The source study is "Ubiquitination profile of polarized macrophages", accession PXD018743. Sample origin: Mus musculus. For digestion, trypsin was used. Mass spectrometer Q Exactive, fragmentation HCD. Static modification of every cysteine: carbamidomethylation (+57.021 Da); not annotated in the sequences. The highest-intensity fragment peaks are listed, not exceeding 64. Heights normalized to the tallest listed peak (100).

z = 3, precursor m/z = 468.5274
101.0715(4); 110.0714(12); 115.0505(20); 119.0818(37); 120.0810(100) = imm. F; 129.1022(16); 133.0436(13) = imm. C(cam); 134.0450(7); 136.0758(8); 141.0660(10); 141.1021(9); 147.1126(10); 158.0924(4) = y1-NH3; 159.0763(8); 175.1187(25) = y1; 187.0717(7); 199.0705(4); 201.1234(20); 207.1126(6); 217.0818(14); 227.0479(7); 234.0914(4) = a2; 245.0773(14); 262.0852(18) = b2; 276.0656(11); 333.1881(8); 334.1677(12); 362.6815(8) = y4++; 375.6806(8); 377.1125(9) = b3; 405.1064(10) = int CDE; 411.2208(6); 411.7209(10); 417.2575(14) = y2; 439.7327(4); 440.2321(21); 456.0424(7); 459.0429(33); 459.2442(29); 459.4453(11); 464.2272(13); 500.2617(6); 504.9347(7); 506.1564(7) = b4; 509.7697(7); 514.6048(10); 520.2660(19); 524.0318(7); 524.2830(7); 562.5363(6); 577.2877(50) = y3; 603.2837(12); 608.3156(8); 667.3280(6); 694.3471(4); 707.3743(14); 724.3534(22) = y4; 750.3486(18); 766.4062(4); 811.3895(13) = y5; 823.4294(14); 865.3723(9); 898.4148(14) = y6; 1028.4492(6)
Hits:
1. TCDESSFCK(+114.04)R: 0.99
Modified residues: a diglycine remnant of ubiquitin on K9
Calculated monoisotopic mass: 1402.5605 Da
Matched intensity: 36%
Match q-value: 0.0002
Species: Mus musculus